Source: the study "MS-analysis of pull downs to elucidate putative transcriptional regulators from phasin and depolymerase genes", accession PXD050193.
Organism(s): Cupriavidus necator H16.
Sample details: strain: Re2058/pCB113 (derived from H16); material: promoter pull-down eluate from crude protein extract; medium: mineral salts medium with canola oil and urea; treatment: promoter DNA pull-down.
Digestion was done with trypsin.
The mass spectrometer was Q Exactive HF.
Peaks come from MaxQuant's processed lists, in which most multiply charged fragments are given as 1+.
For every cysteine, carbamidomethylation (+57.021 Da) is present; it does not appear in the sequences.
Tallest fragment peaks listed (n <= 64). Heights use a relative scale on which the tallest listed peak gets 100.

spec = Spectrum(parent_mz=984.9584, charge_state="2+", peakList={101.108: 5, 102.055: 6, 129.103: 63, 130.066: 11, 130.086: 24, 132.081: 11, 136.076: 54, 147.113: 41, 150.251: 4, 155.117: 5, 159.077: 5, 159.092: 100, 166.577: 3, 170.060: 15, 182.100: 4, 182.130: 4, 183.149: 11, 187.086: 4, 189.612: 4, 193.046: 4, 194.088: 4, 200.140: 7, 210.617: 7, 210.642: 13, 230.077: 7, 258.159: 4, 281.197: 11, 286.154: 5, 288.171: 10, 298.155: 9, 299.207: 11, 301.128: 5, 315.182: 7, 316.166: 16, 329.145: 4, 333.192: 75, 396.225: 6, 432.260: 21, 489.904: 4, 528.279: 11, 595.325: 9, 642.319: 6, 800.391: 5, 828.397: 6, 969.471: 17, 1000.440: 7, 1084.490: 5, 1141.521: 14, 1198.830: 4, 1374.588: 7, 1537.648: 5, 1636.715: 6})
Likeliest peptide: KAVNDNWGN[+0.9840]GTSEYVWK
Probability: 0.99
Modified residues: deamidation on N9; Theoretical neutral mass: 1967.9014 Da; Precursor mass error: +0.5 ppm; Explained intensity: 82%; Protein's organism: Cupriavidus necator
Peak assignments: a1 (101.108) | Imm-E (102.055) | y1-H2O (129.103) | y1-NH3 (130.086) | Imm-Y (136.076) | y1 (147.113) | int(GT) (159.077) | Imm-W (159.092) | b2-H2O (182.130) | b2 (200.140) | int(ND) (230.077) | int(VW-CO) (258.159) | b3-H2O (281.197) | int(VW) (286.154) | b3 (299.207) | int(NW) (301.128) | y2-H2O (315.182) | y2-NH3 (316.166) | int(VND) (329.145) | y2 (333.192) | b4-NH3 (396.225) | y3 (432.260) | b5 (528.279) | y4 (595.325) | b6 (642.319) | b7 (828.397) | y8 (969.471) | b9 (1000.440) | y9 (1084.490) | y10 (1141.521) | b13 (1374.588) | b14 (1537.648) | b15 (1636.715)